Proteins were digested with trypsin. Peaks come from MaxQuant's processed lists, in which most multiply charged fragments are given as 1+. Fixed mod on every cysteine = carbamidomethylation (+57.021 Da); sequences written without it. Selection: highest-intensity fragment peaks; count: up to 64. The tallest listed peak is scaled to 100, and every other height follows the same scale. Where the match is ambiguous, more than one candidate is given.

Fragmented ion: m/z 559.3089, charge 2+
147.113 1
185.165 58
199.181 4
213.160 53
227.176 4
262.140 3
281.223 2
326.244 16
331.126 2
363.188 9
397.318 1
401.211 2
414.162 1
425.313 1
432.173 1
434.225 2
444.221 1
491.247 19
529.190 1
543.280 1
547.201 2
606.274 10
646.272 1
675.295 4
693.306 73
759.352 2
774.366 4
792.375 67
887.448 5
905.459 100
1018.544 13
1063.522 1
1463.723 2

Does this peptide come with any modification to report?
No.

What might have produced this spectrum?
VLLVSDGATDK
P(correct): 0.99

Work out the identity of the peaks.
y9 = 905.459, y7 = 693.306, y8 = 792.375, a2 = 185.165, b2 = 213.160, y5 = 491.247, b3 = 326.244, y10 = 1018.544, y6 = 606.274, y3 = 363.188, y9-H2O = 887.448, y8-H2O = 774.366, y7-H2O = 675.295, LL internal = 227.176, LL-CO internal = 199.181, y2 = 262.140, y4 = 434.225, SDGA internal = 331.126, y1 = 147.113, a4 = 397.318, b4 = 425.313

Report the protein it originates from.
Insulin-degrading enzyme (LOC113505516, A0A7E5WU41, Trichoplusia ni), residues 63 to 73.

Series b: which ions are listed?
b2, b3 and b4.

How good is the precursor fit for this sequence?
Computed m/z 559.3086, giving +0.5 ppm error.

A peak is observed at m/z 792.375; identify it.
The peak at m/z 792.375 is the ion y8, which here means the last 8 residues (VSDGATDK), charge 1+.